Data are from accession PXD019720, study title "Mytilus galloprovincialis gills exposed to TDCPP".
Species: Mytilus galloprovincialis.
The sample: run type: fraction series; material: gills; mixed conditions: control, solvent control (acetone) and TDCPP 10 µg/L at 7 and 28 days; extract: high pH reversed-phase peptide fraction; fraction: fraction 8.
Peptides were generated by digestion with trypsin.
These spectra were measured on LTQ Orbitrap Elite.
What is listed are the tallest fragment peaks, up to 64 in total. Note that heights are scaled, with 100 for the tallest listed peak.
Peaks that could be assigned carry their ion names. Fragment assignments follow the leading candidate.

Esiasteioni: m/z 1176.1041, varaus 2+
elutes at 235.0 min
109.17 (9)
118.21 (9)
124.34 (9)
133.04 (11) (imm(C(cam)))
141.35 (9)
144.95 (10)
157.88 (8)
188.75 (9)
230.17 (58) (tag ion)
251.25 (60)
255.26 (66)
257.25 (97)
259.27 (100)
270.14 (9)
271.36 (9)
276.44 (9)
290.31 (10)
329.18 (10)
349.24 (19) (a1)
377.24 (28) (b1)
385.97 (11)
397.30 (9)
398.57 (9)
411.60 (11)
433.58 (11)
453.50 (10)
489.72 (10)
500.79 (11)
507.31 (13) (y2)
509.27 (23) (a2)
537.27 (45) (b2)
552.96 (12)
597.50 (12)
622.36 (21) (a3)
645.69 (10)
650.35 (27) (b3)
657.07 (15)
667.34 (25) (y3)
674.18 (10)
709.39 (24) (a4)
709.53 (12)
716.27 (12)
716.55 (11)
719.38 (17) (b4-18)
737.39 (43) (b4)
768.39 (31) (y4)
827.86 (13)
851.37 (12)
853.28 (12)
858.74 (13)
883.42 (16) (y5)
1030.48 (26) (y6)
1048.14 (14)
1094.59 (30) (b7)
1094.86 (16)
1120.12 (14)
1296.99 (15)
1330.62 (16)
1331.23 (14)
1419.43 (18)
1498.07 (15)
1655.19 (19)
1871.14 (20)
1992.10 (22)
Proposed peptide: (tmt)-FC(cam)LSPIFQVFDTC(cam)MK(tmt)
Match confidence: confident
Also possible: none in contention
PTMs: a TMT 6/10/11-plex tag on the N-terminus, carbamidomethylation on C2, carbamidomethylation on C13 and a TMT 6/10/11-plex tag on K15
Calculated monoisotopic mass: 2350.1929 Da
Precursor error: +0.3 ppm
Cleavages seen: 10 of 14
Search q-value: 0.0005
From protein: Elongation factor 2 (MGAL_10B026869, A0A8B6EYD8)
Protein's organism: Mytilus galloprovincialis
Measured neutral mass: 2350.194 Da
Residues whose order the peaks leave open: P5-F7, Q8-V9, M14-K15